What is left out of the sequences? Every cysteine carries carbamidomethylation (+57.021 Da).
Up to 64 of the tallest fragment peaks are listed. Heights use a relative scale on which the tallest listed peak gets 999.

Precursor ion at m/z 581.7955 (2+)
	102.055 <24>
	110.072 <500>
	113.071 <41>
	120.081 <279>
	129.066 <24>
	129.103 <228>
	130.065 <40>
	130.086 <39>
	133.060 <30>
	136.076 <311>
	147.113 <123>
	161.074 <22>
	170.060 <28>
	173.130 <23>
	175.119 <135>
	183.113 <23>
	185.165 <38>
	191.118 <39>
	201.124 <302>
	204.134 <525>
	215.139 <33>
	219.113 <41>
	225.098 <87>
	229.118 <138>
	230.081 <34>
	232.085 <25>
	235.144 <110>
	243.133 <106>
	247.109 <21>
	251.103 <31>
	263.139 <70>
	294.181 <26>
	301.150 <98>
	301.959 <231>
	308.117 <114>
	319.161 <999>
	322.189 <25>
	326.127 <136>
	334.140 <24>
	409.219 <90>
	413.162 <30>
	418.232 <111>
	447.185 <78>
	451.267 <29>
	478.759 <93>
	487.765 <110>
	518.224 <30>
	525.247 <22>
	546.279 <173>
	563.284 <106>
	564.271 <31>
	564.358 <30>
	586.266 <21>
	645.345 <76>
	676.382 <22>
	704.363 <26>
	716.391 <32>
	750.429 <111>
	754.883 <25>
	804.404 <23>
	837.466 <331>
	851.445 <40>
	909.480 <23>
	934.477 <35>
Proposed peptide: GMHSWLYLR (confidence 98%)
Modified residues: none | Formula: C54H79N15O12S | Precursor error: +1.0 ppm | Backbone bonds with an ion: 6 of 8 | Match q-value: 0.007
Ions assigned: imm. H at 110.072, y(6) at 837.466, imm. Y at 136.076, b(3) at 326.127, y(1) at 175.119, b(3)-H2O at 308.117, y(5) at 750.429, y(7)++ at 487.765, y(7)-H2O++ at 478.759, b(4) at 413.162, y(4) at 564.358, y(3) at 451.267, a(2) at 161.074

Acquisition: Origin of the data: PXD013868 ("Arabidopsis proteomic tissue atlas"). This sample is of Arabidopsis thaliana origin. The sample: strain: Columbia-0; genotype: wild type. enzyme=trypsin. MS2 spectra: HCD, acquired on Q Exactive HF.